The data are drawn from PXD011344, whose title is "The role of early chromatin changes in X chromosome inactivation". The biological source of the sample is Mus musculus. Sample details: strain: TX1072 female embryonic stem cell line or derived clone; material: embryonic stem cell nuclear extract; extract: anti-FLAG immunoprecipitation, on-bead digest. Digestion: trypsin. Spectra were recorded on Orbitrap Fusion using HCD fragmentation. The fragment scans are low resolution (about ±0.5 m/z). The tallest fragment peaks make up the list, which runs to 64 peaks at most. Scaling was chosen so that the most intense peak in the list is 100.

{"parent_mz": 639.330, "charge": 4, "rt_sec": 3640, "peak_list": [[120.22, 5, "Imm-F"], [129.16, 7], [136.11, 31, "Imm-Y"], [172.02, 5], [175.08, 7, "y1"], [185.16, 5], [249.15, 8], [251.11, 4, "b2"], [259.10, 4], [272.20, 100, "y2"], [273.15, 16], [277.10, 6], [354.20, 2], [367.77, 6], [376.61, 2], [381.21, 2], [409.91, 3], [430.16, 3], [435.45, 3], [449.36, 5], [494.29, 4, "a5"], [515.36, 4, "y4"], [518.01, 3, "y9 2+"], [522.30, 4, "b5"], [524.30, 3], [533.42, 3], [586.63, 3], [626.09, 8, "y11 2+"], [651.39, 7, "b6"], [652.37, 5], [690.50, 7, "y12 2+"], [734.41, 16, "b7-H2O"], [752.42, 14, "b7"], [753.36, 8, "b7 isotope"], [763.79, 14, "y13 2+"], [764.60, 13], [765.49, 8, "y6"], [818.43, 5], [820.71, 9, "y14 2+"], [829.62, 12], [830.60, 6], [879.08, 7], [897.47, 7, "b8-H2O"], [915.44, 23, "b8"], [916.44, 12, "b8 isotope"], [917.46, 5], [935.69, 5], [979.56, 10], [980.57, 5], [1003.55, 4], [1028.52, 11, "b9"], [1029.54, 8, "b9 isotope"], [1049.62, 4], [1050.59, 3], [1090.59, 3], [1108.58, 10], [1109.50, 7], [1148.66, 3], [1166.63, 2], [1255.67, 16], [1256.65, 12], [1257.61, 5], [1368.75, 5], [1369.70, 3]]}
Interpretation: HIGVDETYLFESEGLVLHKDPR [99%]
Modified residues: none | Theoretical neutral mass: 2553.2864 Da | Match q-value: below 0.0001 | Protein's organism: Mus musculus